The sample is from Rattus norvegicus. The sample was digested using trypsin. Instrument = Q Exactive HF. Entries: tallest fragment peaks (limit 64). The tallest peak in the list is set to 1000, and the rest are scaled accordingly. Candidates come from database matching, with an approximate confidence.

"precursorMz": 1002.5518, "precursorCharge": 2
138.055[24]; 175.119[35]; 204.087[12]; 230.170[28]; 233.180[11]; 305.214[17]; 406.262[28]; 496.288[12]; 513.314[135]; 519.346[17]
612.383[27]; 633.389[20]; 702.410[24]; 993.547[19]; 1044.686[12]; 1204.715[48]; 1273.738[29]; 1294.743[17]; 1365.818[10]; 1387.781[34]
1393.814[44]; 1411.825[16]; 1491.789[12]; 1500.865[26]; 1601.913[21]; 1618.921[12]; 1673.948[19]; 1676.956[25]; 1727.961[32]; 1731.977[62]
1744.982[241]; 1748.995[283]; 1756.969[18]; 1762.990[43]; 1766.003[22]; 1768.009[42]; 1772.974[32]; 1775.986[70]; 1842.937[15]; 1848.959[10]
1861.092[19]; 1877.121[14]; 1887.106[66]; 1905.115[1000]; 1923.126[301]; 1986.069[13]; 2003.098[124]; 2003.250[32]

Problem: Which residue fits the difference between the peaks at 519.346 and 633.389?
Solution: The peaks are 114.043 apart, matching asparagine (N) with residue mass 114.043.

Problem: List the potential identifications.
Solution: [TMTpro]-TLNS[Phospho]C[Carbamidomethyl]K[TMTpro]VPQIR, very high

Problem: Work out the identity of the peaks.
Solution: y1 175.119, intact tag 305.214, b1 406.262, y4-17 496.288, y4 513.314, b2 519.346, y5 612.383, b3 633.389, b4-98 702.410, precursor-18^2 993.547, y6 1044.686, y7 1204.715, y8-98 1273.738, b6-98 1294.743, y9-98 1387.781, b7-98 1393.814, b7 1491.789, y10-98 1500.865, b9-98 1618.921

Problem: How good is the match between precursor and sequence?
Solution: Calculated m/z 1002.5515 implies an error of +0.3 ppm.